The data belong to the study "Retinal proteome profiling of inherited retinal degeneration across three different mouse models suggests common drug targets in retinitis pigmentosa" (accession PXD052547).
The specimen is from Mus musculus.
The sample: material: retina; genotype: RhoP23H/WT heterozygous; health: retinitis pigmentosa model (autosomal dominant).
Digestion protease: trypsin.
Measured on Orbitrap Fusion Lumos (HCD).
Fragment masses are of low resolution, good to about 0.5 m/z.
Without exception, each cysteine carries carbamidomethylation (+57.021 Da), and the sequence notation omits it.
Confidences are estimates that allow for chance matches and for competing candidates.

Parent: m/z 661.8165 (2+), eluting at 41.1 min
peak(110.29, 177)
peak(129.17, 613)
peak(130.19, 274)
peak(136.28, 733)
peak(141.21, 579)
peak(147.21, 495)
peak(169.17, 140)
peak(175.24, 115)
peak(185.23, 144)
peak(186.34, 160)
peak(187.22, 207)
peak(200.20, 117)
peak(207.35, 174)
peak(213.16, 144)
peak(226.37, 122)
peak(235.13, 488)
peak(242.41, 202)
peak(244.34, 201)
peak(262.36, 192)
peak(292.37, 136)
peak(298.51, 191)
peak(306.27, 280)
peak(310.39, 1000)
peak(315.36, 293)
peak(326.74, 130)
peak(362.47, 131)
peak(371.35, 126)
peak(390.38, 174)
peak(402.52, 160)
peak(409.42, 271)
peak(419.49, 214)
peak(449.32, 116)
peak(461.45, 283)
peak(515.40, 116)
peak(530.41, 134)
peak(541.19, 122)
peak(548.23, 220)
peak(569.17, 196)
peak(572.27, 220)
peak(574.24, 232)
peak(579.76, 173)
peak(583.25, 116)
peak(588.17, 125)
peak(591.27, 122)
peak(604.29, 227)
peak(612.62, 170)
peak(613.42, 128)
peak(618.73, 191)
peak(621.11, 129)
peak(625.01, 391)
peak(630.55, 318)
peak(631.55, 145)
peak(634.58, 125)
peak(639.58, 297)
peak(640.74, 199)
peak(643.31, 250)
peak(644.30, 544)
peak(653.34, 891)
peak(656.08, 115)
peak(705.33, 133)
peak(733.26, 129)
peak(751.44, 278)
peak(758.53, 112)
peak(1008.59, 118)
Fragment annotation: y1 +K at 147.21, y2 +D at 262.36, y3 +Q at 390.38, y4 +A at 461.45, y5 +L at 574.24, b2 +M(ox)S at 235.13, b3 +A at 306.27, b4 +L at 419.49, y1-H2O at 129.17, y2-H2O at 244.34, b5-H2O at 515.40
Leading candidate: M(ox)SALNESLAQDK 99%
Formula: C53H91N15O22S | Calculated monoisotopic mass: 1321.6184 Da | Precursor error: +0.0 ppm | Intensity explained: 21% | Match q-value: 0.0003 | Protein's organism: Mus musculus | Residues whose order the peaks leave open: M1-S2, N5-S7